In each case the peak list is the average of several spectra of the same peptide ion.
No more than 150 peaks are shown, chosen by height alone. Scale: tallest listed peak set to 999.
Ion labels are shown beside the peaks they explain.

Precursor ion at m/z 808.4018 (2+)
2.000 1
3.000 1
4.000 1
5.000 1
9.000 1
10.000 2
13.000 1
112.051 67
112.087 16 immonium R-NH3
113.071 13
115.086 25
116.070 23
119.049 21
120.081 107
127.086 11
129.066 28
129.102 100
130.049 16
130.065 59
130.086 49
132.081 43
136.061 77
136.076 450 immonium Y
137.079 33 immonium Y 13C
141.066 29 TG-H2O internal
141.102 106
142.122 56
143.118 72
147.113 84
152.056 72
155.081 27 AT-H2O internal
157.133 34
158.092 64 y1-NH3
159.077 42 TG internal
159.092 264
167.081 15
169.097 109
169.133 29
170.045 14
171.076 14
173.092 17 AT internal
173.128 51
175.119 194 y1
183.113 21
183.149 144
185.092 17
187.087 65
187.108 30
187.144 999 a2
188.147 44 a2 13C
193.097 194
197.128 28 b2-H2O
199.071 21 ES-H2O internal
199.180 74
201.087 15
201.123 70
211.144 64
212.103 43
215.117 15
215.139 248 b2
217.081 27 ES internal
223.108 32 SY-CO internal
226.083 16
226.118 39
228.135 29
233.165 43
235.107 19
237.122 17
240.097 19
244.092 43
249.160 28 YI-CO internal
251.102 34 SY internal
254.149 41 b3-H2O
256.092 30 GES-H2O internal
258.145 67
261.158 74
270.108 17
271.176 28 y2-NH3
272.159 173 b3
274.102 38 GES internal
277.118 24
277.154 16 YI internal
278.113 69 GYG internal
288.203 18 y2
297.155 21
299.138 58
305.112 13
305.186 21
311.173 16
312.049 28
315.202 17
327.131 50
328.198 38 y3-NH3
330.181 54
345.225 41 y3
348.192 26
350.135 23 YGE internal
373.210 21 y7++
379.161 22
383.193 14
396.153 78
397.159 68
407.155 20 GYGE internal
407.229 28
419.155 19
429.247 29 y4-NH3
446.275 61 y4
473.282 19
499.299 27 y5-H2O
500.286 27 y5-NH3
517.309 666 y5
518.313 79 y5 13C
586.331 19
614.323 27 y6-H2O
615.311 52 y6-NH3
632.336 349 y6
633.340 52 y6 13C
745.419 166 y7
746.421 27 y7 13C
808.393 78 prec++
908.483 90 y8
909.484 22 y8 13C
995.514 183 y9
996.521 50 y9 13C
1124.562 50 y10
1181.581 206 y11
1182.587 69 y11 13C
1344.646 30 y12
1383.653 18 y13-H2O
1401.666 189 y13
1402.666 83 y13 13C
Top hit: TIGYGESYIN[+0.9840]ATGLR, confident
Mods: deamidation on N10
Calculated monoisotopic mass: 1614.7890 Da
Bonds covered: 13 of 14
Protein match: Hydrogenase-1 operon protein HyaF (hyaF, P19932)
Protein positions: 216-230
Organism: Escherichia coli
Order taken from the database: T1-I2

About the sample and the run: This sample is of Escherichia coli origin. Spectra were acquired by HCD fragmentation.